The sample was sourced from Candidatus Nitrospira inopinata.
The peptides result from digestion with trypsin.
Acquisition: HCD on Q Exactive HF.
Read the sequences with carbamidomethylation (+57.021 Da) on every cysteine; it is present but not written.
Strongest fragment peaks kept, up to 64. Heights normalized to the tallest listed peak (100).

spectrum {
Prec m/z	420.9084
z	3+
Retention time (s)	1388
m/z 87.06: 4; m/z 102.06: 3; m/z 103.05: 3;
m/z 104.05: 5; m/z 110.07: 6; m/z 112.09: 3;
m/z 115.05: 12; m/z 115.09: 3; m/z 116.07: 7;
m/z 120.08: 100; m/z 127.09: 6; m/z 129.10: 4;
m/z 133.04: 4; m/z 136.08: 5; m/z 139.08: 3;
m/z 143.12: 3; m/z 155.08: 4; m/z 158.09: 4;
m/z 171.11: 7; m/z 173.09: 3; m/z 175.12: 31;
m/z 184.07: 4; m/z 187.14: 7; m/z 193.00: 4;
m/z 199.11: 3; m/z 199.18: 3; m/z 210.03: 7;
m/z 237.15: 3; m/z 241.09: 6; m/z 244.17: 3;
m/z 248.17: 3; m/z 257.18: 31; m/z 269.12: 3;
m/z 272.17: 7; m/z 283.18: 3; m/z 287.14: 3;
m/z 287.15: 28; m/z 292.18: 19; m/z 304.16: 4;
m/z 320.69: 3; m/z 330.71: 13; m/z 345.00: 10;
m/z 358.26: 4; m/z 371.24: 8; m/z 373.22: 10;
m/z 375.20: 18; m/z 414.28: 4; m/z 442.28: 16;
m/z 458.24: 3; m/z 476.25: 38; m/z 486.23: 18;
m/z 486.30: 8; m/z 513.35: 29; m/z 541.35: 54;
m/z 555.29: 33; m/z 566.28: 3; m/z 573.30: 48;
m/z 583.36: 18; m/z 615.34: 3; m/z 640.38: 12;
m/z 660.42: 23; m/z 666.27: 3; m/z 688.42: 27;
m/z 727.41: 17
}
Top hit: TLRAVFPTAER
How sure: 99%
Mods: none
Share of listed intensity explained: 64%
Backbone bonds with an ion: 8 of 10
Precursor neutral mass: 1259.703 Da
Peak labels: imm E at 102.06; imm R-NH3 at 112.09; imm F at 120.08; AV-CO internal at 143.12; TA-H2O internal at 155.08; y1-NH3 at 158.09; AV internal at 171.11; TA internal at 173.09; y1 at 175.12; a2 at 187.14; PT internal at 199.11; y2-NH3 at 287.14; y5++ at 287.15; y2 at 304.16; b3 at 371.24; y3 at 375.20; a4 at 414.28; b4 at 442.28; y4-H2O at 458.24; y4 at 476.25; a5 at 513.35; b5 at 541.35; y5-H2O at 555.29; y5 at 573.30; a6 at 660.42; b6 at 688.42